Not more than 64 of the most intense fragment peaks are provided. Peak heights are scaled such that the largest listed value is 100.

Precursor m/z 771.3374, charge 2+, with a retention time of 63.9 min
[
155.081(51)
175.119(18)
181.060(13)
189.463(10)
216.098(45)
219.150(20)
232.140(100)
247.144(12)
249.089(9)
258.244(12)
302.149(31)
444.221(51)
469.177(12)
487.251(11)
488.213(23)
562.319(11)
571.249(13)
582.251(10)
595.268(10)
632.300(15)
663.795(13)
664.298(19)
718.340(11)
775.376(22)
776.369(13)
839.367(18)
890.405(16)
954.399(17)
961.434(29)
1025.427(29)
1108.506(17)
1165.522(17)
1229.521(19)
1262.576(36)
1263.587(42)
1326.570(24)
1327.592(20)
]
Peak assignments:
* 175.119 = y1
* 232.140 = y2
* 444.221 = y4
* 839.367 = y7
* 954.399 = y8
* 1025.427 = y9
* 1229.521 = y11
* 1326.570 = y12
* 663.795 = y12²⁺
* 216.098 = b2
* 775.376 = y7-CH4SO
* 961.434 = y9-CH4SO
* 1108.506 = y10-CH4SO
* 1165.522 = y11-CH4SO
* 1262.576 = y12-CH4SO
* 571.249 = b6-NH3
* 155.081 = int(PG)
* 302.149 = int(PGF)
* 488.213 = int(PGFAD)
* 664.298 = y12²⁺+i
* 1263.587 = y12-CH4SO+i
What it could be:
- SQPGFADTFM[Oxidation]PN[Deamidated]GR (confidence 0.99)
Modified residues: oxidation on M10 and deamidation on N12; Monoisotopic mass: 1540.6616 Da; Precursor error: -0.9 ppm; Intensity explained: 76%; Bonds covered: 8 of 13; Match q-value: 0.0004; Protein match: Glutathione hydrolase proenzyme (ggt, Q1LQ68); Position in protein: 174-187; Residues the ladder does not order: S1-Q2, G4-F5, T8-M10, P11-N12

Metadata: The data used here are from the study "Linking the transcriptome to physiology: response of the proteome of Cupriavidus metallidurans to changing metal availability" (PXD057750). This sample is of Cupriavidus metallidurans CH34 origin. The sample: medium: Tris-buffered mineral salt medium with sodium gluconate. The protease here was trypsin. Spectra were recorded on Orbitrap Exploris 480 using HCD fragmentation.